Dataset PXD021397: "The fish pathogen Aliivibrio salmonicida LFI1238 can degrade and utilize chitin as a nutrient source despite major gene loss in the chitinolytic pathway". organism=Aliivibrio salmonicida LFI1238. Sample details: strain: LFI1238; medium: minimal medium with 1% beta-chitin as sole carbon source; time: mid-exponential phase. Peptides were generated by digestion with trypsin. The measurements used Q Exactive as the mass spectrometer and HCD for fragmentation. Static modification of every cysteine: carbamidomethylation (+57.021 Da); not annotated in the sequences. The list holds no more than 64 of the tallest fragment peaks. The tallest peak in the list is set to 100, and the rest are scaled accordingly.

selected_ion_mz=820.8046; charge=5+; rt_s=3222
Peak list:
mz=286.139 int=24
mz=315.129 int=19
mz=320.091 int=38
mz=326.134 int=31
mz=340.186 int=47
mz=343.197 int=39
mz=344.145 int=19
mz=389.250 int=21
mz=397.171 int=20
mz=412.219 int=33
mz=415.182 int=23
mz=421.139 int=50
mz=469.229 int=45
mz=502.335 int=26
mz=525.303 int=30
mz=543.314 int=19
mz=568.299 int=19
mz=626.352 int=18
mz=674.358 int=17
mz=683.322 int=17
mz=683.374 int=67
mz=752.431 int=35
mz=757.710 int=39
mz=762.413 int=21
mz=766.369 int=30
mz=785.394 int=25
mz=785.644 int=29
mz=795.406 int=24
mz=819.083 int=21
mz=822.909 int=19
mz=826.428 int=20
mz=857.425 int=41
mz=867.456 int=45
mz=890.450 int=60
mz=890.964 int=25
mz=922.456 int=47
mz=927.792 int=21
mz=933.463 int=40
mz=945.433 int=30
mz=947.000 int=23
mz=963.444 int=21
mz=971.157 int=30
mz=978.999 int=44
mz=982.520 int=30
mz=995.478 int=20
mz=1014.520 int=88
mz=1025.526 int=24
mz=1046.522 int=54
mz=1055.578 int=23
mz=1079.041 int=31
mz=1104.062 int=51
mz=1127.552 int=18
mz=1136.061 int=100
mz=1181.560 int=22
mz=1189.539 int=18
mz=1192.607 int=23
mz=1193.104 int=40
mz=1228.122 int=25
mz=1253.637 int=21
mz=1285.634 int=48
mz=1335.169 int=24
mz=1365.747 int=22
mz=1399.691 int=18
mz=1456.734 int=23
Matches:
- GIATSLTGDM[Oxidation]PEIEVDAINEALQALHM[Oxidation]RAEETRAEASK (fairly confident, 90%)
Monoisotopic mass: 4098.9838 Da
Precursor mass error: +0.7 ppm
Intensity explained: 79%
Bonds covered: 17 of 37
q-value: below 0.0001
From protein: Peptidyl-prolyl cis-trans isomerase (fklB, B6ELM8)
Protein positions: 41-78
Organism: Aliivibrio salmonicida
Precursor neutral mass: 4098.987 Da
Order not fixed by the main ion series: G1-T4, S5-L6, T7-M10, P11-E12, Q23-A24, H26-E31, T32-K38
Peak identities: 1136.061 -> y20²⁺ | 1014.520 -> y18²⁺ | 683.374 -> b8-H2O | 890.450 -> y24³⁺ | 1046.522 -> y28³⁺ | 1104.062 -> y20-CH4SO²⁺ | 421.139 -> int(TGDM[Oxidation]) | 1285.634 -> y23²⁺ | 922.456 -> y16²⁺ | 340.186 -> int(PEI) | 469.229 -> int(PEIE) | 978.999 -> y17²⁺ | 857.425 -> y23³⁺ | 1193.104 -> y21²⁺ isotope | 933.463 -> y25³⁺ | 343.197 -> b4 | 757.710 -> y20³⁺ | 320.091 -> int(GDM[Oxidation]) | 412.219 -> b5-H2O | 1079.041 -> y19²⁺ | 326.134 -> int(EVD-H2O) | 525.303 -> b6-H2O | 945.433 -> b10-H2O | 982.520 -> y18-CH4SO²⁺ | 766.369 -> y13²⁺ | 971.157 -> y26³⁺ | 1228.122 -> y22²⁺ | 795.406 -> y21³⁺ | 286.139 -> int(VDA) | 1335.169 -> y24²⁺ | 947.000 -> y17-CH4SO²⁺ | 415.182 -> int(EVDA) | 1192.607 -> y21²⁺ | 762.413 -> y7 | 819.083 -> y22³⁺ | 963.444 -> b10 | 1253.637 -> y23-CH4SO²⁺ | 543.314 -> b6 | 568.299 -> int(PEIEV) | 315.129 -> int(NEA) | 344.145 -> int(EVD) | 822.909 -> y14²⁺ | 1189.539 -> b12 | 1127.552 -> y20-NH3²⁺ | 1399.691 -> y25²⁺ | 626.352 -> b7-H2O | 683.322 -> int(PEIEVD)